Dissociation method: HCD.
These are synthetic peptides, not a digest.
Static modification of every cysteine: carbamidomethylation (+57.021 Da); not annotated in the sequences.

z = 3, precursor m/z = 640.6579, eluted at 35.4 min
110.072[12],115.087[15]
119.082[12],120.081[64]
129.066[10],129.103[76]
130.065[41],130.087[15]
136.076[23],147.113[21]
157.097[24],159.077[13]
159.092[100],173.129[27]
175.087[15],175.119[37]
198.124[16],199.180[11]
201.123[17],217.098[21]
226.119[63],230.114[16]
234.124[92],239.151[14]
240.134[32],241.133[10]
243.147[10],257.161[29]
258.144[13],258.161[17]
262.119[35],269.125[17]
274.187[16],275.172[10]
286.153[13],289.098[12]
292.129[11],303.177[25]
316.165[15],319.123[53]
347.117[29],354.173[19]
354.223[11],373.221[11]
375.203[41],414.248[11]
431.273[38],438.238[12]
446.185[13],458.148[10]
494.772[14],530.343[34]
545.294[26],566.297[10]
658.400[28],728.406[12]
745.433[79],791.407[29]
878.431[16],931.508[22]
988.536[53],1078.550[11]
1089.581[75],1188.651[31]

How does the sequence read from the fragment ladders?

The precursor at m/z 640.6579, charge 3+, has a neutral mass of 1918.952 Da.

The y series is read from the C-terminus and starts from water plus a proton (19.018):
y1 175.119: +156.101 = R
y2 303.177: +128.058 = Q
y3 431.273: +128.096 = K
y4 530.343: +99.070 = V
y5 658.400: +128.057 = Q
y6 745.433: +87.033 = S
y7 931.508: +186.075 = W
y8 988.536: +57.028 = G
y9 1089.581: +101.045 = T
y10 1188.651: +99.070 = V
Step from the last y ion to MH+: 731.31 = a stretch that the mass alone does not identify

b series, N-terminal residue first, counted from a proton (1.007):
b(n) 157.097: +156.090 = maybe R, or G + V; order not shown
b(n) 258.144: +101.047 = T

b 258.144 plus y 1188.651 differs from the neutral mass plus two protons by 474.17 = a stretch that the mass alone does not identify

Reading, N- to C-terminus: [gap 156.090]T[gap 474.17]VTGWSQVKQR (unresolved stretches are given as masses).

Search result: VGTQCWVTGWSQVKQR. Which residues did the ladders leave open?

156.090: VG, 156.090 by calculation
474.17: QC[Carbamidomethyl]W, 474.169 by calculation
Peptide mass: 1918.947 Da (calculated).

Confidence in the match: very high
Peaks accounted for:
imm W 159.092
y6+ 745.433
a2+ 129.103
y9+ 1089.581
int CW-CO 319.123
y8+ 988.536
y3+ 431.273
y1+ 175.119
y4+ 530.343
b3-H2O+ 240.134
y10+ 1188.651
int CW 347.117
y4-NH3++ 257.161
y5+ 658.400
int VT-CO 173.129
y9++ 545.294
y2+ 303.177
b2+ 157.097
y7+ 931.508
int VT 201.123
int TQ 230.114
y8++ 494.772
y2-NH3+ 286.153
int GT 159.077
int CWV 446.185
b3+ 258.144
int QC 289.098
y6-NH3+ 728.406
y6++ 373.221
y3-NH3+ 414.248